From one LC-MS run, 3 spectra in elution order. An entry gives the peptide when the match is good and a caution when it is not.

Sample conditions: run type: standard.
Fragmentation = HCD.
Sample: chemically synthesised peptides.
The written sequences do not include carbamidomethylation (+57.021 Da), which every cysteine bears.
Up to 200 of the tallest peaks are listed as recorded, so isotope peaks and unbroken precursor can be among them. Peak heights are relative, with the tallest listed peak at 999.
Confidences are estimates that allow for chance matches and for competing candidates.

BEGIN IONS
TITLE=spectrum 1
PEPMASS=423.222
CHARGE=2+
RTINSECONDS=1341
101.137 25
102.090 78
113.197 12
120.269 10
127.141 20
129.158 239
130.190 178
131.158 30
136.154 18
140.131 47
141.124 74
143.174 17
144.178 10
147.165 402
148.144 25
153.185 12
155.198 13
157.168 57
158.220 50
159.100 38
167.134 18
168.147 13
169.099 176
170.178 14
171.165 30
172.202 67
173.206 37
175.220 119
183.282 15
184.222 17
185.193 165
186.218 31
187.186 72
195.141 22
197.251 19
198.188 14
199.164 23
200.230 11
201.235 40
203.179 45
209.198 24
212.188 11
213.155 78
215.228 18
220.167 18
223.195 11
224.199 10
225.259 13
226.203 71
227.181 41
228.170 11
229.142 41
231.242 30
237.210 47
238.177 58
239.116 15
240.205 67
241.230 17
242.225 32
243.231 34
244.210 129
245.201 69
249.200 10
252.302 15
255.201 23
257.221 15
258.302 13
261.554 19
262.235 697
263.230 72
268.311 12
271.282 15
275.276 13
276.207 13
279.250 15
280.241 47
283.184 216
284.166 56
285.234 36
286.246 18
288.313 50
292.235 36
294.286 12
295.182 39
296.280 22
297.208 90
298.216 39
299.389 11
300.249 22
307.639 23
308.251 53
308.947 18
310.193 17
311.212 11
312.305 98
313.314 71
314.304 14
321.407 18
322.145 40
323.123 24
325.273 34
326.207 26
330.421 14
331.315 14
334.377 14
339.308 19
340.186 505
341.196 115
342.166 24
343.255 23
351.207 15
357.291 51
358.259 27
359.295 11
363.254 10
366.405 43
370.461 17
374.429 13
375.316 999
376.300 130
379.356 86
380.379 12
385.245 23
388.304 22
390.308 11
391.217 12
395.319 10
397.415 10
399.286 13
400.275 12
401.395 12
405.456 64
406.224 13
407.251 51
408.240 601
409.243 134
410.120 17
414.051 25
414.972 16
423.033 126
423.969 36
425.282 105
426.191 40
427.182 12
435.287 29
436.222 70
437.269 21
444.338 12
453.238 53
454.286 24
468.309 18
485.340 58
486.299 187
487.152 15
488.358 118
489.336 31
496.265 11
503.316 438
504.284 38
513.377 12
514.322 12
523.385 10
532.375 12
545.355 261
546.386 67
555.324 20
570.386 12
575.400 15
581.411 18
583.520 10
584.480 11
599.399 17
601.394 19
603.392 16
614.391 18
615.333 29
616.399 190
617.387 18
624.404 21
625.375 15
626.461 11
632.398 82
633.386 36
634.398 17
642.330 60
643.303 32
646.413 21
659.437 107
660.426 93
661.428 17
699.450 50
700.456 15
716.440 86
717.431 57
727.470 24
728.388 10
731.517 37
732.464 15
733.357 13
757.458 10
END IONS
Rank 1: EGNGLLDK, possible, 60%
Observed mass: 844.429 Da
Fragment assignments: nothing assigned

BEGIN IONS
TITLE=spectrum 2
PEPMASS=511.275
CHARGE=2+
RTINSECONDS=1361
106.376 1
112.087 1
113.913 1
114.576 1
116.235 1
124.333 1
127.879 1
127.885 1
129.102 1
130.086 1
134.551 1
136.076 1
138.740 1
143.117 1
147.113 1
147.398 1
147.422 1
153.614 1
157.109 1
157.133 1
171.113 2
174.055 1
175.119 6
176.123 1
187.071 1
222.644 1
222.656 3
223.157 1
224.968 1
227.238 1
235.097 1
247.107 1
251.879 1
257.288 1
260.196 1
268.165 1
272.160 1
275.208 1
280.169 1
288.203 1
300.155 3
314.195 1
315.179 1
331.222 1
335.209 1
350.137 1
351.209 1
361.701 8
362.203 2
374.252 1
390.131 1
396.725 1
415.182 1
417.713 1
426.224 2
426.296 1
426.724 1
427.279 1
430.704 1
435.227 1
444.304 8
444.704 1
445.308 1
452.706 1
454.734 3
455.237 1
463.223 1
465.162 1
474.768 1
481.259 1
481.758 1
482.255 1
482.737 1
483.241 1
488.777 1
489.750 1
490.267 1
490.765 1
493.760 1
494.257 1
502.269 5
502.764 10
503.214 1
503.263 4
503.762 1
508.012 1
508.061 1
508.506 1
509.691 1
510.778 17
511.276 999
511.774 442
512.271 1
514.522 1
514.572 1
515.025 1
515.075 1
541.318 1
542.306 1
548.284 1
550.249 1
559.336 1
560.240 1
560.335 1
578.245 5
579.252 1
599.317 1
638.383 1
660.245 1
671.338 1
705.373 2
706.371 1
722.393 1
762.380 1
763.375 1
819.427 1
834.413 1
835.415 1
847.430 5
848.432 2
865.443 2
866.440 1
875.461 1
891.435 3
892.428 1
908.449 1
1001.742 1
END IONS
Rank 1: LGEYDLRR, confident, 99%
Molecular formula: C44H72N14O14; Observed mass: 1020.535 Da
Fragment assignments:
m/z 511.276: prec++
m/z 511.774: prec++ iso1
m/z 502.764: prec-NH3++
m/z 361.701: y5++
m/z 444.304: y3
m/z 175.119: y1
m/z 502.269: prec-H2O++
m/z 578.245: b5
m/z 847.430: b7
m/z 503.263: prec-NH3++ iso1
m/z 454.734: y7++
m/z 891.435: y7-NH3
m/z 300.155: b3
m/z 362.203: y5++ iso1
m/z 848.432: b7 iso1
m/z 426.224: y6++
m/z 171.113: b2
m/z 705.373: y5-NH3
m/z 455.237: y7++ iso1
m/z 445.308: y3 iso1
m/z 542.306: y4-NH3
m/z 559.336: y4
m/z 579.252: b5 iso1
m/z 112.087: immonium R-NH3
m/z 280.169: y4++
m/z 136.076: immonium Y
m/z 426.724: y6++ iso1
m/z 834.413: y6-NH3
m/z 550.249: a5
m/z 463.223: b4
m/z 722.393: y5
m/z 427.279: y3-NH3
m/z 706.371: y5-NH3 iso1
m/z 187.071: GE internal
m/z 835.415: y6-NH3 iso1
m/z 465.162: GEYD internal
m/z 503.762: prec-NH3++ iso2
m/z 435.227: a4
m/z 331.222: y2
m/z 417.713: y6-NH3++
m/z 426.296: y3-H2O
m/z 272.160: a3
m/z 314.195: y2-NH3
m/z 350.137: GEY internal
m/z 908.449: y7
m/z 560.240: b5-H2O
m/z 541.318: y4-H2O
m/z 560.335: y4 iso1
m/z 548.284: YDLR internal
m/z 176.123: y1 iso1
m/z 157.109: y1-H2O
m/z 143.117: a2

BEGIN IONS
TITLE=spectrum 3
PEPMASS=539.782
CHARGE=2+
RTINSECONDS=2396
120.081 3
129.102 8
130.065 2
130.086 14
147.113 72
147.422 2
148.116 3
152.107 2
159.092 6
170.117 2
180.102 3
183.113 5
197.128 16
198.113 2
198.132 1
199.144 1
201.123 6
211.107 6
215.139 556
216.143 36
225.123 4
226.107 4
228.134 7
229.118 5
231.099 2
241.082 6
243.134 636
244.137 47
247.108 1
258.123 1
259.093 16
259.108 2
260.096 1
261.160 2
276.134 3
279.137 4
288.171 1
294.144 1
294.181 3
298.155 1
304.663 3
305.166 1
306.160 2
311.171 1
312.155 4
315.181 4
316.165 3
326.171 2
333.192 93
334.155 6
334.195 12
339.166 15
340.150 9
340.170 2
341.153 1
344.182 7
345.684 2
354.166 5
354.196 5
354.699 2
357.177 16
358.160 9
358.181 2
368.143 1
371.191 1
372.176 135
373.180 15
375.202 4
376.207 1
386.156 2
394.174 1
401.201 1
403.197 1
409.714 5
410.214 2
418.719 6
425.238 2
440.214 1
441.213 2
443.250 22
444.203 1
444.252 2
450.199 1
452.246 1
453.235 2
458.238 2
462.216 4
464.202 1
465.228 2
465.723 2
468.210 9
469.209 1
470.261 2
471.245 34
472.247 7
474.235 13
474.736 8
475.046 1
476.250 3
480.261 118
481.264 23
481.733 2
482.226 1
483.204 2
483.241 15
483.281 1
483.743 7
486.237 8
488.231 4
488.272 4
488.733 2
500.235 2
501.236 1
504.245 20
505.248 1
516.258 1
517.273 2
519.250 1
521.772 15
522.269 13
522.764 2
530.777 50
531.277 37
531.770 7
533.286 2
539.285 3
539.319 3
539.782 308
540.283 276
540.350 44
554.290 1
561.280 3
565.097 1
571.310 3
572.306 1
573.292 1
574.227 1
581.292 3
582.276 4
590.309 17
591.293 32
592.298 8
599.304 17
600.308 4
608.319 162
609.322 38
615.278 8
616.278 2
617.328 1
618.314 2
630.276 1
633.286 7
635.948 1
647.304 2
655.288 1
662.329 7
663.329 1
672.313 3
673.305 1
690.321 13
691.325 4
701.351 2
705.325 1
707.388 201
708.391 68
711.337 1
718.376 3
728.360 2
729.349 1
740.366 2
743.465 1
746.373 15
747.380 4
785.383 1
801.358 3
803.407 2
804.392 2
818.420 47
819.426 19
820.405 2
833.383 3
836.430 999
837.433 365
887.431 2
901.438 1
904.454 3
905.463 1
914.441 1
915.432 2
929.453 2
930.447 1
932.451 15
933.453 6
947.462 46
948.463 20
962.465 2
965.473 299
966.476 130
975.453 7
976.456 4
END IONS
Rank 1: LEEVQFWK, confident, 99%
Molecular formula: C52H75N11O14; Observed mass: 1077.549 Da
Fragment assignments:
m/z 836.430: y6
m/z 243.134: b2
m/z 215.139: a2
m/z 837.433: y6 iso1
m/z 539.782: prec++
m/z 965.473: y7
m/z 540.283: prec++ iso1
m/z 707.388: y5
m/z 608.319: y4
m/z 372.176: b3
m/z 966.476: y7 iso1
m/z 480.261: y3
m/z 333.192: y2
m/z 147.113: y1
m/z 708.391: y5 iso1
m/z 530.777: prec-H2O++
m/z 818.420: y6-H2O
m/z 244.137: b2 iso1
m/z 947.462: y7-H2O
m/z 609.322: y4 iso1
m/z 531.277: prec-H2O++ iso1
m/z 216.143: a2 iso1
m/z 471.245: b4
m/z 591.293: y4-NH3
m/z 481.264: y3 iso1
m/z 443.250: a4
m/z 948.463: y7-H2O iso1
m/z 504.245: EVQF internal
m/z 819.426: y6-H2O iso1
m/z 590.309: y4-H2O
m/z 599.304: b5
m/z 357.177: EVQ internal
m/z 259.093: EE internal
m/z 746.373: b6
m/z 932.451: b7
m/z 339.166: EVQ-H2O internal
m/z 483.241: y7++
m/z 373.180: b3 iso1
m/z 130.086: y1-NH3
m/z 474.235: y7-H2O++
m/z 334.195: y2 iso1
m/z 340.150: EEV-H2O internal
m/z 358.160: EEV internal
m/z 129.102: y1-H2O
m/z 592.298: y4-NH3 iso1
m/z 474.736: y7-H2O++ iso1
m/z 344.182: a3
m/z 483.743: y7++ iso1
m/z 472.247: b4 iso1
m/z 228.134: VQ internal
m/z 201.123: EV-CO internal
m/z 334.155: FW internal
m/z 933.453: b7 iso1
m/z 211.107: EV-H2O internal
m/z 418.719: y6++
m/z 241.082: EE-H2O internal
m/z 159.092: immonium W
m/z 229.118: EV internal
m/z 409.714: y6-H2O++
m/z 354.166: b3-H2O
m/z 354.196: y5++
m/z 747.380: b6 iso1
m/z 600.308: b5 iso1
m/z 462.216: QFW internal
m/z 225.123: b2-H2O
m/z 582.276: b5-NH3
m/z 315.181: y2-H2O
m/z 375.202: VQF internal
m/z 718.376: a6
m/z 581.292: b5-H2O
m/z 304.663: y4++
m/z 120.081: immonium F
m/z 316.165: y2-NH3
m/z 904.454: a7
m/z 276.134: QF internal
m/z 148.116: y1 iso1
m/z 571.310: a5
m/z 561.280: VQFW internal
m/z 354.699: y5++ iso1
m/z 410.214: y6-H2O++ iso1
m/z 444.252: a4 iso1
m/z 728.360: b6-H2O
m/z 453.235: b4-H2O
m/z 345.684: y5-NH3++
m/z 306.160: FW-CO internal
m/z 915.432: b7-NH3
m/z 231.099: EE-CO internal
m/z 340.170: EVQ-H2O internal iso1
m/z 358.181: EVQ internal iso1
m/z 260.096: EE internal iso1
m/z 505.248: EVQF internal iso1
m/z 729.349: b6-NH3
m/z 341.153: EEV-H2O internal iso1
m/z 914.441: b7-H2O
m/z 376.207: VQF internal iso1
m/z 305.166: y4++ iso1
m/z 905.463: a7 iso1